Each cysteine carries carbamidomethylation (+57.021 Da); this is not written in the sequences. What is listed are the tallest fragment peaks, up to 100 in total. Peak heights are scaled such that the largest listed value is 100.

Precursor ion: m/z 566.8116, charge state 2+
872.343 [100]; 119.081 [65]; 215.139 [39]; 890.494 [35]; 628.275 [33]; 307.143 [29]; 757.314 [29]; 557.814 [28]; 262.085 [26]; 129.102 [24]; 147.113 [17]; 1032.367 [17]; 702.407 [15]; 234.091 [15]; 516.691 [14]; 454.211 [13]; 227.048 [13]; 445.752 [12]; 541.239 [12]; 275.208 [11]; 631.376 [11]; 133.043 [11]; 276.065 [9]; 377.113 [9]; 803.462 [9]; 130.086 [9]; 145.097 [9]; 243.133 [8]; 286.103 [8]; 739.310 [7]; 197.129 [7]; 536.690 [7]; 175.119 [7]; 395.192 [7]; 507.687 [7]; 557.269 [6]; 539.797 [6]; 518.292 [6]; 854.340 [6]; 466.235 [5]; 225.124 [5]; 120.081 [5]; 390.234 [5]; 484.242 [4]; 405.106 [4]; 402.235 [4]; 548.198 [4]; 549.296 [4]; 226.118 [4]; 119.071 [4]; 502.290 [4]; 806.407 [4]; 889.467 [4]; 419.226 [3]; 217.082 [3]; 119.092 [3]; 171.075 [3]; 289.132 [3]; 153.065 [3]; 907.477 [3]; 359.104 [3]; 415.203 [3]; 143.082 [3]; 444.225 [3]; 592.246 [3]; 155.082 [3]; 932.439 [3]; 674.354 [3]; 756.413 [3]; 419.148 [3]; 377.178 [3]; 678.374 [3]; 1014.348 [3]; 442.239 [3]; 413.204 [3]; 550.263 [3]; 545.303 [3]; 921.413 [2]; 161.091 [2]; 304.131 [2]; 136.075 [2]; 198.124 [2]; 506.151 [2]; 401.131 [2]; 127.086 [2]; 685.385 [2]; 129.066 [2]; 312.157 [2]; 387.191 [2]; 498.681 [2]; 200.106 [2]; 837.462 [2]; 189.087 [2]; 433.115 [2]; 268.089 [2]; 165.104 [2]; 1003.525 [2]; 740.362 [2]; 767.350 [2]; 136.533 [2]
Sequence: ELSTALQDKK
Estimated confidence: very strong
Explained intensity: 29%
Peak labels: 147.113 y1 +K | 275.208 y2 +K | 390.234 y3 +D | 518.292 y4 +Q | 631.376 y5 +L | 702.407 y6 +A | 803.462 y7 +T | 402.235 y7++ | 890.494 y8 +S | 445.752 y8++ | 502.290 y9++ +L | 243.133 b2 +EL | 129.102 y1-H2O | 130.086 y1-NH3 | 685.385 y6-NH3 | 225.124 b2-H2O | 312.157 b3-H2O | 413.204 b4-H2O | 484.242 b5-H2O | 215.139 a2 | 557.814 prec-H2O++
Probably co-isolated: TCDESSFCK, charge 2, m/z 567.21; its peaks: 262.085 b2 | 307.143 y2 | 377.113 b3 | 454.211 y3 | 506.151 b4 | 541.239 y4 | 628.275 y5 | 757.314 y6 | 872.343 y7

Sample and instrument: Sample origin: Cricetulus griseus. Sample conditions: strain: CHO-K1 (monoclonal antibody producing); material: cells; medium: SFM-II; treatment: 37 °C (no shift). Cleaved with trypsin. The instrument in this experiment was Orbitrap Eclipse; ions were fragmented by HCD.